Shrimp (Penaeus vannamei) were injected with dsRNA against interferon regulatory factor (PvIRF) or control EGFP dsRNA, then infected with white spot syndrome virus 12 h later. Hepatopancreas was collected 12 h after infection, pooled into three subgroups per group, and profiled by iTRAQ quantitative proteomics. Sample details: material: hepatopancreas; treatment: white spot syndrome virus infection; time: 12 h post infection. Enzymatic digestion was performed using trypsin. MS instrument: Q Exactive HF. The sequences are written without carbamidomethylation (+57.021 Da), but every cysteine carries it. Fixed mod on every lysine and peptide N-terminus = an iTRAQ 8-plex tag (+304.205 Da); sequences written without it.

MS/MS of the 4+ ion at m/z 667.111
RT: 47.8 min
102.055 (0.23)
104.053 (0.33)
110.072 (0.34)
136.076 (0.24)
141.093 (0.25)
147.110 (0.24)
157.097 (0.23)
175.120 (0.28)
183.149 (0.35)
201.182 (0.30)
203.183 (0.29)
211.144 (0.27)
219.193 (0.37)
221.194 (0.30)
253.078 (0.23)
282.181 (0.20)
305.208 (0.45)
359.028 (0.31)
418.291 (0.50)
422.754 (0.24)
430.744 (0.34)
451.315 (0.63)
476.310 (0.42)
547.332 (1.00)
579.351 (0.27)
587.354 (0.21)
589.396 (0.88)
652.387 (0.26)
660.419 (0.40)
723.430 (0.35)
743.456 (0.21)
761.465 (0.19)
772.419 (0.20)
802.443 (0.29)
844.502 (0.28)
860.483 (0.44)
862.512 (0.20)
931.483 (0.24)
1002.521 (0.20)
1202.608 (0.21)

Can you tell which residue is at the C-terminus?
It is lysine (K).

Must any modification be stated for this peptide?
No.

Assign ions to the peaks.
immonium E = 102.055, immonium M = 104.053, immonium H = 110.072, int(GV) = 157.097, tag ion = 305.208, b1 = 418.291, y5++ = 430.744, y1 = 451.315, b2 = 547.332, y8++ = 579.351, y3 = 652.387, b3 = 660.419, y4 = 723.430, b4-H2O = 743.456, b4 = 761.465, y12++ = 772.419, b5-H2O = 844.502, y5 = 860.483, b5 = 862.512

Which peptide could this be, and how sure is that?
IEITTMEDDGVLAIHANSK (prob. 0.99)

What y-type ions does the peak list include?
y1, y3, y4, y5, y8 and y12.

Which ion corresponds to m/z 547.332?
The annotation at m/z 547.332 is b2, which stands for the first 2 residues (IE), charge 1+.

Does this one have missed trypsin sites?
No missed cleavages.